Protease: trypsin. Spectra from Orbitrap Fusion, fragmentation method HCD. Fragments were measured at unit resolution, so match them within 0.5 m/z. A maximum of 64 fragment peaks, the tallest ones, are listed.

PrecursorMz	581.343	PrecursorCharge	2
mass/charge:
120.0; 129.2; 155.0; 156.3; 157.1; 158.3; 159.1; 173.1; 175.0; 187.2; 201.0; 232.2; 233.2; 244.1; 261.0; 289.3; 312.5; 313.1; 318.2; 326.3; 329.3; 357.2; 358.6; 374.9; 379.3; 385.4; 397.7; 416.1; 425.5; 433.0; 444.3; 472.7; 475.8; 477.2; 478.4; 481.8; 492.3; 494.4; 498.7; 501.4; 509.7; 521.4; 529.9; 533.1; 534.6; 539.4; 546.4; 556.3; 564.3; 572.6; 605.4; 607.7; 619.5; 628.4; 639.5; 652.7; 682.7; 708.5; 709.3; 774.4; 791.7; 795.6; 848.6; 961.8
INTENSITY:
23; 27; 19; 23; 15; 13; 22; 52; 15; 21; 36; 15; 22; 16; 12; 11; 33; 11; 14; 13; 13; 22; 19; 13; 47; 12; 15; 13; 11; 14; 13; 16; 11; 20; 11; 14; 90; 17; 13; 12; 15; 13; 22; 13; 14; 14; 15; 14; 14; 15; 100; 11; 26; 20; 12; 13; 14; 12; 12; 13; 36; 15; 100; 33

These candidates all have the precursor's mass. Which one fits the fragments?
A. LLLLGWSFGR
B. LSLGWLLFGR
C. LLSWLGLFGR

LSLGWLLFGR, option B. b and y ions matched: 6 for A, 9 for B and 5 for C.

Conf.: confident
Assigned peaks: 120.0: immonium F, 159.1: immonium W, 173.1: a2, 175.0: y1, 201.0: b2, 232.2: y2, 379.3: y3, 492.3: y4, 539.4: b5-18, 572.6: precursor-18^2, 605.4: y5, 774.4: y6-17, 791.7: y6, 848.6: y7, 961.8: y8